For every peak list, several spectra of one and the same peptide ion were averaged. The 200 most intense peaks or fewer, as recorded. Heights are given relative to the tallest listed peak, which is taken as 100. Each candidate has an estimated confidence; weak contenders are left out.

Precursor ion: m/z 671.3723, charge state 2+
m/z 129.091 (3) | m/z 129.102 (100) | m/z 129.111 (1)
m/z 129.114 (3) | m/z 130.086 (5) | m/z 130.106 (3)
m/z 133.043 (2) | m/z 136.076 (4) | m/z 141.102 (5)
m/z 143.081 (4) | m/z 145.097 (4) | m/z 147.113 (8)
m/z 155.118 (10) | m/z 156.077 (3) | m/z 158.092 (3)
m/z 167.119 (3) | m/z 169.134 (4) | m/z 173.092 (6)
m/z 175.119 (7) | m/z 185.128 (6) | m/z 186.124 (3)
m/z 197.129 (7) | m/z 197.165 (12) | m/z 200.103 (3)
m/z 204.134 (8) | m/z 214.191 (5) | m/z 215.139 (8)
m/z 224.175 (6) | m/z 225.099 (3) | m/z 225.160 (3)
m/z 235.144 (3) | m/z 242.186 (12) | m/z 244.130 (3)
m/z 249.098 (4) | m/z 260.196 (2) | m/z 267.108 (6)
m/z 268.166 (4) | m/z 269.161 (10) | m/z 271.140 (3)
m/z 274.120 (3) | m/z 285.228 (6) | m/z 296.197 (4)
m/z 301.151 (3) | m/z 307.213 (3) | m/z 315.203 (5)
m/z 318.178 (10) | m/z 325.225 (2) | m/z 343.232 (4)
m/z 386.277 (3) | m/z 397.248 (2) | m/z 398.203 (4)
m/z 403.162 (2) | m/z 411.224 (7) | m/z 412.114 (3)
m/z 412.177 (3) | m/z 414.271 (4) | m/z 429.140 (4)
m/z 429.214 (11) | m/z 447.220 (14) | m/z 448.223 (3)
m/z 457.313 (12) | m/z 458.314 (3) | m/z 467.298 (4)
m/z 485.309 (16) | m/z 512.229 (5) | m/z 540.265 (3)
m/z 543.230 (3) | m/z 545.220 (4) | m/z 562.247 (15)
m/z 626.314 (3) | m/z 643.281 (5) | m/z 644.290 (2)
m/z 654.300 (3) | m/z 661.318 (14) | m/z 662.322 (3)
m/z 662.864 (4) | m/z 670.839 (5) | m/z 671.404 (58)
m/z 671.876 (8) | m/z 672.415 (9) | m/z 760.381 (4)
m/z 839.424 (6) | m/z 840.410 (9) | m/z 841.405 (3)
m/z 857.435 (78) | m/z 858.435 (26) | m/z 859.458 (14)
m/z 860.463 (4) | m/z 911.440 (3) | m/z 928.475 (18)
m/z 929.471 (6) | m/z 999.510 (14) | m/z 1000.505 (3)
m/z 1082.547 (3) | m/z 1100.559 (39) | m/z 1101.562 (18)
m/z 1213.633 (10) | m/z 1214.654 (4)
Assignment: KITAAPVVDENGK - confident, 99%
Intensity explained: 70%; Source protein: Arabinose 5-phosphate isomerase GutQ (gutQ, P17115); Protein's organism: Escherichia coli; Stretches of unproven order: none
Assigned peaks: 129.102 (y1-18) | 130.086 (y1-17) | 143.081 (AA internal) | 145.097 (TA-28 internal) | 147.113 (y1) | 169.134 (PV-28 internal) | 173.092 (TA internal) | 186.124 (y2-18) | 197.129 (PV internal) | 204.134 (y2) | 214.191 (a2) | 215.139 (IT internal) | 224.175 (b2-18) | 225.160 (b2-17) | 242.186 (b2) | 244.130 (TAA internal) | 268.166 (APV internal) | 296.197 (PVV internal) | 301.151 (y3-17) | 318.178 (y3) | 325.225 (b3-18) | 343.232 (b3) | 386.277 (a4) | 397.248 (b4-17) | 411.224 (PVVD internal) | 414.271 (b4) | 429.214 (y4-18) | 447.220 (y4) | 448.223 (y4+i) | 457.313 (a5) | 458.314 (a5+i) | 467.298 (b5-18) | 485.309 (b5) | 540.265 (PVVDE internal) | 545.220 (y5-17) | 562.247 (y5) | 654.300 (PVVDEN internal) | 661.318 (y6) | 662.322 (y6+i) | 662.864 (prec-17^2) | 760.381 (y7) | 839.424 (y8-18) | 840.410 (y8-17) | 841.405 (y8-17+i) | 857.435 (y8) | 858.435 (y8+i) | 911.440 (y9-17) | 928.475 (y9) | 929.471 (y9+i) | 999.510 (y10) | 1000.505 (y10+i) | 1082.547 (y11-18) | 1100.559 (y11) | 1101.562 (y11+i) | 1213.633 (y12) | 1214.654 (y12+i)

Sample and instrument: Sample: Escherichia coli. Fragmentation was carried out by HCD.